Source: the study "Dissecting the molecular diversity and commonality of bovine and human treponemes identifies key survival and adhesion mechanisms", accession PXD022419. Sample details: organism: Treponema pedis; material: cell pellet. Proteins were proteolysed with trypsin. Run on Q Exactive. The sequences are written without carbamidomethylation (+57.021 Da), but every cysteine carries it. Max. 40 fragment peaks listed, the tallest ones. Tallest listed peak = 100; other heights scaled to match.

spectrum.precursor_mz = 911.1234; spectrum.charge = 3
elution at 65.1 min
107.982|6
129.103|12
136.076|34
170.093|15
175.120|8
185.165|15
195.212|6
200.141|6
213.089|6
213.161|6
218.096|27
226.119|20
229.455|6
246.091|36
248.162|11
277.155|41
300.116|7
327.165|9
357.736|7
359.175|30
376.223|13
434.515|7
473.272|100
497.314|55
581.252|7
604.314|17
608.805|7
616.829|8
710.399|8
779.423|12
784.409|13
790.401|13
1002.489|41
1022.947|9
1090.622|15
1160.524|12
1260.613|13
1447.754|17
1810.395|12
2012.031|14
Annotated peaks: y2+ +TK = 248.16, y3+ +Q = 376.22, y4+ +P = 473.27, y5+ +M = 604.31, y9+ = 1002.49, b2+ +NM = 246.09, b3+ +I = 359.18, y1-H2O+ = 129.10, a2+ = 218.10, internal-VL-CO = 185.17, internal-PD = 213.09, internal-VL = 213.16, internal-PQ = 226.12, internal-PQT = 327.17
Best candidate: NMITGAAQMDGAVLVVSAPDSVMPQTK
Confidence in the match: fairly confident
Mods: none | Calculated mass: 2730.3391 Da | Precursor mass error: +3.4 ppm | Share of listed intensity explained: 49% | Bond coverage: 7 of 26 | Protein: Elongation factor Tu (tuf, S5ZR24)